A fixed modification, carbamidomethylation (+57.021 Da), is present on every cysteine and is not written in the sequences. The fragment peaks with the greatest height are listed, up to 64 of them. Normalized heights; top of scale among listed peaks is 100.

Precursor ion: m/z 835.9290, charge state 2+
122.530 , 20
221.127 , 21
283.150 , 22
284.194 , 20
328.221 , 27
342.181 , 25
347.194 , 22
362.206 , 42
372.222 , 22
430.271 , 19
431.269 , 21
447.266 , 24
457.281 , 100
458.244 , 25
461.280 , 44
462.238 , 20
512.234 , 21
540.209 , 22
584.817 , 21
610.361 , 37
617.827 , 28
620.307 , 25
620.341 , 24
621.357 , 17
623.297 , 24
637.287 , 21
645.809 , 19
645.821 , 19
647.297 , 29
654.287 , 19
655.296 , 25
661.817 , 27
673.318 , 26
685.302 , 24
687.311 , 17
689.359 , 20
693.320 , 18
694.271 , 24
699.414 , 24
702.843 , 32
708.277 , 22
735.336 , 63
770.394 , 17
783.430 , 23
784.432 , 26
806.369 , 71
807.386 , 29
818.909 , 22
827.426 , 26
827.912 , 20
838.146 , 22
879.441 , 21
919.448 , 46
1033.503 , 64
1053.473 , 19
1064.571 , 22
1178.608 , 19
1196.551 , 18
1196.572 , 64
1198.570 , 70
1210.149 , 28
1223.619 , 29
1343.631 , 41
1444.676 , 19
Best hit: LLTFYNLADCIAEK
Match confidence: 99%
Other possibilities: nothing close
Mods: only the fixed ones
Chemical formula: C76H119N17O23S
Calculated monoisotopic mass: 1669.8385 Da
Share of listed intensity explained: 36%
Bond coverage: 9 of 13
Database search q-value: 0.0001
Taxon: Homo sapiens
Observed mass: 1669.843 Da
Stretches of unproven order: C10-I11, A12-K14
Explained peaks:
| m/z | ion |
|---|---|
| 347.19 | y3 |
| 620.31 | y5 |
| 735.34 | y6 |
| 806.37 | y7 |
| 919.45 | y8 |
| 1033.50 | y9 |
| 1196.57 | y10 |
| 1343.63 | y11 |
| 1444.68 | y12 |
| 328.22 | b3 |
| 770.39 | y13-H2O(2+) |
| 457.28 | b4-H2O |
| 620.34 | b5-H2O |
| 827.43 | parent-NH3(2+) |
| 362.21 | LTF internal |
| 462.24 | YNLA internal |

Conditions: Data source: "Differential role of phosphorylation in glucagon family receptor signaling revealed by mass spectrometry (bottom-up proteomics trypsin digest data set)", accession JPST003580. Material from Homo sapiens was analysed. Experimental condition: strain: FreeStyle 293-F; material: cells; treatment: vehicle (DMSO); time: 10 min. The sample was digested using trypsin.